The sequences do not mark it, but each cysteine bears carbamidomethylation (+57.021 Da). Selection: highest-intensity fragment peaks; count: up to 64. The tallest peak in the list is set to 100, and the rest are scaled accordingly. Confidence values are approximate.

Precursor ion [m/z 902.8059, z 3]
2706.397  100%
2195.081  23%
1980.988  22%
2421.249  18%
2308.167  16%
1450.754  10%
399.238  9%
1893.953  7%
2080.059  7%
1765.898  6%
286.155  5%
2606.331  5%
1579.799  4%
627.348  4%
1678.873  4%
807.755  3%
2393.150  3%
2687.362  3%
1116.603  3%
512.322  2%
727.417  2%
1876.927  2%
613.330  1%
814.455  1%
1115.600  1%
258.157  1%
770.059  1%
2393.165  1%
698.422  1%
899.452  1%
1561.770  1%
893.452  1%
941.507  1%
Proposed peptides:
#1 VWLIDVSQSVEPTHPHGLEFLFR (secure, 99%)
Modified residues: none
Molecular formula: C127H188N32O34
Monoisotopic mass: 2705.3966 Da
Mass error: -0.3 ppm
Intensity explained: 92%
Bonds covered: 11 of 22
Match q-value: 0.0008
From protein: Serine/threonine-protein kinase RIO3 (Riok3, Q9DBU3)
Position in protein: 419-441
Order not fixed by the main ion series: V1-W2, P12-H14, P15-R23
Peak identities:
ion	m/z
a(2)	258.157
b(2)	286.155
b(3)	399.238
b(4)	512.322
b(5)	627.348
y(20)(3+)	770.059
y(21)(3+)	807.755
b(8)	941.507
y(9)	1115.600
y(12)	1450.754
y(13)	1579.799
y(14)	1678.873
y(15)	1765.898
y(16)-NH3	1876.927
y(16)	1893.953
y(17)	1980.988
y(18)	2080.059
y(19)	2195.081
y(20)	2308.167
y(21)	2421.249
parent	2706.397

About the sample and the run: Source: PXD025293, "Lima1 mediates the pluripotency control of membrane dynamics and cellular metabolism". Sampled organism(s): Mus musculus. Conditions of this sample: treatment: proximity-dependent biotinylation of Lima1 interactors; extract: anti-biotin antibody enrichment of biotinylated peptides. Protease for the digest: trypsin. Instrument: timsTOF Pro. Peaks come from MaxQuant's processed lists, in which most multiply charged fragments are given as 1+.